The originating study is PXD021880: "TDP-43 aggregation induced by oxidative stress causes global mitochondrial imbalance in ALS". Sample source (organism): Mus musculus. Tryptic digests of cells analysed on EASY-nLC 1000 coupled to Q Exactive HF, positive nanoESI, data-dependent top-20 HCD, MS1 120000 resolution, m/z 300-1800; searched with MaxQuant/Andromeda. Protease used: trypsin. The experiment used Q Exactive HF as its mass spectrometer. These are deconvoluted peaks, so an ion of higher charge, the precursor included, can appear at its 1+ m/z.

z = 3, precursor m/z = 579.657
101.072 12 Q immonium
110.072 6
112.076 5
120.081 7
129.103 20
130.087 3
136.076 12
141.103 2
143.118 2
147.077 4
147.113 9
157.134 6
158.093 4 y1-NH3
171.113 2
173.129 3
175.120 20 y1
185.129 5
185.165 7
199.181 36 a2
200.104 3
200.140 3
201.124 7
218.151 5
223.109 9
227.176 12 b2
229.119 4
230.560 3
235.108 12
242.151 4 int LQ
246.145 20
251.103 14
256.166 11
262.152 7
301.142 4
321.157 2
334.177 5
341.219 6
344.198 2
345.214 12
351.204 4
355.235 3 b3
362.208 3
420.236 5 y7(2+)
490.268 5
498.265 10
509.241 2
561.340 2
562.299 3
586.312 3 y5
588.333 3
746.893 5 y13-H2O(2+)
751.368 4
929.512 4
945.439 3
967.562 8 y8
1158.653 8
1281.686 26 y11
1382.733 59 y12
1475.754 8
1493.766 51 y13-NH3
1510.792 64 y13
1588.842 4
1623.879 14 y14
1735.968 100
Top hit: LLQTGQEKPRPGAWR (very strong, 99%)
PTMs: none | Molecular formula: C77H125N25O21 | Calculated mass: 1735.9482 Da | Share of listed intensity explained: 46% | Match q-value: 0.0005 | Protein match: Large ribosomal subunit protein uL29m (Mrpl47, Q8K2Y7) | Measured neutral mass: 1735.949 Da